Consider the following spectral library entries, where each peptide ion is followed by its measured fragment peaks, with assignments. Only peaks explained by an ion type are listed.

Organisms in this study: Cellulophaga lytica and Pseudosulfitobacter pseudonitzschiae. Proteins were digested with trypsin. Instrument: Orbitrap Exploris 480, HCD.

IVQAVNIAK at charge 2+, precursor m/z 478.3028
101.071	48	immonium Q
129.102	62	y_1-H2O
147.113	49	y_1
185.165	87	a_2
200.139	20	y_2-H2O
201.124	28	y_2-NH3
213.160	28	b_2
218.150	100	y_2
285.156	64	int AVN
615.383	48	y_6
726.415	45	y_7-NH3
743.441	73	y_7
842.513	28	y_8
Probability: 0.99

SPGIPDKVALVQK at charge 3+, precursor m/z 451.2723
101.071	16	immonium Q
129.102	67	y_1-H2O
130.086	15	y_1-NH3
147.113	34	y_1
157.097	46	a_2
185.092	24	b_2
242.114	29	b_3
268.167	14	int PGI
275.172	15	y_2
341.183	23	int PDK
422.261	53	y_12(3+)
487.326	19	y_4
499.306	100	y_9(2+)
558.361	57	y_5
584.362	16	y_11(2+)
657.432	27	y_6
997.606	21	y_9
Probability: 0.99

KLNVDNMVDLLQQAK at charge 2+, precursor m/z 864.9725
101.071	15	immonium Q
129.102	100	y_1-H2O
130.086	13	y_1-NH3
147.113	25	y_1
218.150	38	y_2
242.187	16	b_2
328.200	17	y_3-H2O
329.185	21	y_3-NH3
339.203	18	b_3-NH3
346.209	35	y_3
356.230	14	b_3
427.303	24	a_4
438.274	15	b_4-NH3
455.297	24	b_4
457.242	28	y_4-NH3
474.268	40	y_4
570.326	45	b_5
587.353	34	y_5
700.436	48	y_6
815.457	57	y_7
856.462	39	parent-NH3(2+)
856.959	55	parent-NH3(2+) isotope
914.523	52	y_8
1029.504	55	b_9
1045.571	24	y_9
1142.589	45	b_10
1159.617	43	y_10
1255.676	38	b_11
1274.642	67	y_11
1373.708	18	y_12
1383.730	18	b_12
1487.763	32	y_13
Probability: 0.99